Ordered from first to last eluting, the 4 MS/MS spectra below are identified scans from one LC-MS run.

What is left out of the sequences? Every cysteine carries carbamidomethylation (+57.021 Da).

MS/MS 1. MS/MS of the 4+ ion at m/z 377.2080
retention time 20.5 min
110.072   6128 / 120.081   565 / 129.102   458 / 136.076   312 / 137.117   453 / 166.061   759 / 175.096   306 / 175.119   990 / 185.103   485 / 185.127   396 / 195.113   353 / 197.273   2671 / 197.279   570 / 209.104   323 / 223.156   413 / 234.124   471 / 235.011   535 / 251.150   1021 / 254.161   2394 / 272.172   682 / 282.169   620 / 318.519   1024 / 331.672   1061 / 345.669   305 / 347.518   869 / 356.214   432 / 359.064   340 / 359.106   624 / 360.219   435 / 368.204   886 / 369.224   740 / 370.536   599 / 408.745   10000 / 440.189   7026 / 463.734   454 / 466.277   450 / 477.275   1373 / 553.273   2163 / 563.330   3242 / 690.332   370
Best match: (pyro)-QRGDIHPRPPPPR (99%)
What each peak is:
110.072   6128 imm H / 120.081   565 ? / 129.102   458 ? / 136.076   312 ? / 137.117   453 ? / 166.061   759 ? / 175.096   306 ? / 175.119   990 y1 / 185.103   485 ? / 185.127   396 ? / 195.113   353 int. PP / 197.273   2671 ? / 197.279   570 ? / 209.104   323 ? / 223.156   413 int. IH-CO / 234.124   471 ? / 235.011   535 ? / 251.150   1021 int. IH / 254.161   2394 y2-H2O / 272.172   682 y2 / 282.169   620 y5++ / 318.519   1024 y8+++ / 331.672   1061 ? / 345.669   305 b6++ / 347.518   869 b9+++ / 356.214   432 y9+++ / 359.064   340 ? / 359.106   624 ? / 360.219   435 y6++ / 368.204   886 ? / 369.224   740 y3 / 370.536   599 ? / 408.745   10000 y7++ / 440.189   7026 b4 / 463.734   454 b8-NH3++ / 466.277   450 y4 / 477.275   1373 y8++ / 553.273   2163 b5 / 563.330   3242 y5 / 690.332   370 b6

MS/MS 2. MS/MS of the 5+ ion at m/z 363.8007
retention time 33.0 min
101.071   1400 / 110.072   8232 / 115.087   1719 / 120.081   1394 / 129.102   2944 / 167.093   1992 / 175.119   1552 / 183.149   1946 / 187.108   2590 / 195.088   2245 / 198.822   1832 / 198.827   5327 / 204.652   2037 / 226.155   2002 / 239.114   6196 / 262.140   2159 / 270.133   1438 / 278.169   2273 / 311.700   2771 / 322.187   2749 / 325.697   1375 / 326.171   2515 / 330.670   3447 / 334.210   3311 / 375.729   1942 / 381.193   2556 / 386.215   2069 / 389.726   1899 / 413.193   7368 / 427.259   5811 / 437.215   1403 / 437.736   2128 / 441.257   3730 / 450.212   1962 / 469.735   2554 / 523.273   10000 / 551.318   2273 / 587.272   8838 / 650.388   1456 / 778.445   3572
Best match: PKPIDVQVITHHM(ox)QR (99%)
What each peak is:
101.071   1400 imm Q / 110.072   8232 imm H / 115.087   1719 ? / 120.081   1394 ? / 129.102   2944 ? / 167.093   1992 ? / 175.119   1552 y1 / 183.149   1946 ? / 187.108   2590 ? / 195.088   2245 ? / 198.822   1832 ? / 198.827   5327 ? / 204.652   2037 ? / 226.155   2002 b2 / 239.114   6196 ? / 262.140   2159 ? / 270.133   1438 ? / 278.169   2273 ? / 311.700   2771 ? / 322.187   2749 ? / 325.697   1375 b6++ / 326.171   2515 int. PID / 330.670   3447 ? / 334.210   3311 ? / 375.729   1942 ? / 381.193   2556 y6-CH4SO++ / 386.215   2069 y3-CH4SO / 389.726   1899 b7++ / 413.193   7368 y6++ / 427.259   5811 ? / 437.215   1403 ? / 437.736   2128 y7-CH4SO++ / 441.257   3730 ? / 450.212   1962 y3 / 469.735   2554 y7++ / 523.273   10000 y4-CH4SO / 551.318   2273 b5 / 587.272   8838 y4 / 650.388   1456 b6 / 778.445   3572 b7

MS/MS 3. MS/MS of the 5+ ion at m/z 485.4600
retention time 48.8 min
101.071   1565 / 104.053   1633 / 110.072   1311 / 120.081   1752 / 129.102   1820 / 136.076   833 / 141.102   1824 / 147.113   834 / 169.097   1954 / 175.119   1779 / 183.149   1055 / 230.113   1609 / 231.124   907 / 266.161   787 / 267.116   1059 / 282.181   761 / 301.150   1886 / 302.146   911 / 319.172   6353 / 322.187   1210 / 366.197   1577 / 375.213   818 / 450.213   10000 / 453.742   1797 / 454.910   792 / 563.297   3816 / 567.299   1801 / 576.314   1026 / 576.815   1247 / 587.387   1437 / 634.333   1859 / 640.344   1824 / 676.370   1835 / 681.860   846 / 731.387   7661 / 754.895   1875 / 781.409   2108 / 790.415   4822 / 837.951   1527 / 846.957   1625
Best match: KHGYEKPTPIQTQAIPAIMSGR (90%)
What each peak is:
101.071   1565 imm Q / 104.053   1633 imm M / 110.072   1311 imm H / 120.081   1752 ? / 129.102   1820 ? / 136.076   833 imm Y / 141.102   1824 int. PA-CO / 147.113   834 ? / 169.097   1954 int. PA / 175.119   1779 y1 / 183.149   1055 ? / 230.113   1609 int. QT / 231.124   907 ? / 266.161   787 b2 / 267.116   1059 ? / 282.181   761 int. AIP / 301.150   1886 int. TQA / 302.146   911 y3-NH3 / 319.172   6353 y3 / 322.187   1210 ? / 366.197   1577 y7++ / 375.213   818 ? / 450.213   10000 y4 / 453.742   1797 ? / 454.910   792 ? / 563.297   3816 y5 / 567.299   1801 ? / 576.314   1026 b10++ / 576.815   1247 b10++ 13C / 587.387   1437 ? / 634.333   1859 y6 / 640.344   1824 b11++ / 676.370   1835 ? / 681.860   846 b12-H2O++ / 731.387   7661 y7 / 754.895   1875 b13++ / 781.409   2108 b14-H2O++ / 790.415   4822 b14++ / 837.951   1527 b15-H2O++ / 846.957   1625 b15++

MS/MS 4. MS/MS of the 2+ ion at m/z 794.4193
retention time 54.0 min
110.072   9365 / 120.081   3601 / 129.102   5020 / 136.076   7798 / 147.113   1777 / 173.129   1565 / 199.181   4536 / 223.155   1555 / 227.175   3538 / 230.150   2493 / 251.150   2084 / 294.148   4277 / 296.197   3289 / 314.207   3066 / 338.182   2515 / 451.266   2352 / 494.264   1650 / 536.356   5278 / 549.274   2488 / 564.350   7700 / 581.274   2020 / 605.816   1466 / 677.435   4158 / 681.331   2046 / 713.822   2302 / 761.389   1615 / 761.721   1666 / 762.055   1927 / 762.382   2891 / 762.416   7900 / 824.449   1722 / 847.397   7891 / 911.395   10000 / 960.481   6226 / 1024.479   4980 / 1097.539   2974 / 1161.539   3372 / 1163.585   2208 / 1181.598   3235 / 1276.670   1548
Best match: LLSLHIGACESIM(ox)K (99%)
What each peak is:
110.072   9365 imm H / 120.081   3601 ? / 129.102   5020 y1-H2O / 136.076   7798 ? / 147.113   1777 y1 / 173.129   1565 ? / 199.181   4536 a2 / 223.155   1555 int. LH-CO / 227.175   3538 b2 / 230.150   2493 y2-CH4SO / 251.150   2084 int. LH / 294.148   4277 y2 / 296.197   3289 b3-H2O / 314.207   3066 b3 / 338.182   2515 int. SLH / 451.266   2352 int. LSLH / 494.264   1650 y4 / 536.356   5278 a5 / 549.274   2488 y10-CH4SO++ / 564.350   7700 b5 / 581.274   2020 y10++ / 605.816   1466 ? / 677.435   4158 b6 / 681.331   2046 y12++ / 713.822   2302 ? / 761.389   1615 ? / 761.721   1666 ? / 762.055   1927 ? / 762.382   2891 ? / 762.416   7900 precursor-CH4SO++ / 824.449   1722 ? / 847.397   7891 y8-CH4SO / 911.395   10000 y8 / 960.481   6226 y9-CH4SO / 1024.479   4980 y9 / 1097.539   2974 y10-CH4SO / 1161.539   3372 y10 / 1163.585   2208 b11-H2O / 1181.598   3235 b11 / 1276.670   1548 b12-H2O

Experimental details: Organism: Homo sapiens. Conditions of this sample: strain: HEK293; material: cells; method: SILAC labelling; fraction: 02. Protease used: trypsin. Fragmentation method: HCD.